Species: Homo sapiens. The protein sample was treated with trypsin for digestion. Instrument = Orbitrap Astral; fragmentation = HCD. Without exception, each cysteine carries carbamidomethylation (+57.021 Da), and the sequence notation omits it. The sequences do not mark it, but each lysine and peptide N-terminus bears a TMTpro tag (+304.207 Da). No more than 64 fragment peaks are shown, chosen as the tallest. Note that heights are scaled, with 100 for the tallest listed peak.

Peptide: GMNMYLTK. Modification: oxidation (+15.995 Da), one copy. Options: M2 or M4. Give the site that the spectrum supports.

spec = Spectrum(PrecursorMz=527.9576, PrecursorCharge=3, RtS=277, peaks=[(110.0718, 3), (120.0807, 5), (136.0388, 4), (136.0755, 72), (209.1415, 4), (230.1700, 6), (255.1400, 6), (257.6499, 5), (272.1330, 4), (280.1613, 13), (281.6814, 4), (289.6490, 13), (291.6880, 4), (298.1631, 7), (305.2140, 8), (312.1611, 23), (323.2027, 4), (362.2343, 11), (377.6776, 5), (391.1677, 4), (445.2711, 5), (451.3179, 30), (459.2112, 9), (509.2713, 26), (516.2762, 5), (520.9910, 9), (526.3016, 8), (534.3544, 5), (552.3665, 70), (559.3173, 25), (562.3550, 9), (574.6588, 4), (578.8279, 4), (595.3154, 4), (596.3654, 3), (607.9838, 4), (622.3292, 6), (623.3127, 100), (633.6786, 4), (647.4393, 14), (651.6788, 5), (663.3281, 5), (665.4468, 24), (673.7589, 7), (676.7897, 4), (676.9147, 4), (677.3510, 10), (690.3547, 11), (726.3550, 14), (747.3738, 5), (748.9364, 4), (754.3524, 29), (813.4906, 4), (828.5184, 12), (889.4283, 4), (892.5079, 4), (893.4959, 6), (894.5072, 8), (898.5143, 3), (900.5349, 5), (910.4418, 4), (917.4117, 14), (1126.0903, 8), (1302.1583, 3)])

The evidence from b2 at 509.2713 and b3 at 623.3127 fits M2 and not M4. The peptide is GM[+15.9949]NMYLTK, with the modification on M2.

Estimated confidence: 99%
Peak identities: 451.3179 is y1 | 552.3665 is y2 | 665.4468 is y3 | 828.5184 is y4 | 362.2343 is b1 | 509.2713 is b2 | 623.3127 is b3 | 754.3524 is b4 | 917.4117 is b5 | 534.3544 is y2-H2O | 647.4393 is y3-H2O | 445.2711 is b2-CH4SO | 559.3173 is b3-CH4SO | 690.3547 is b4-CH4SO | 595.3154 is a3 | 726.3550 is a4 | 136.0755 is imm. Y | 305.2140 is intact tag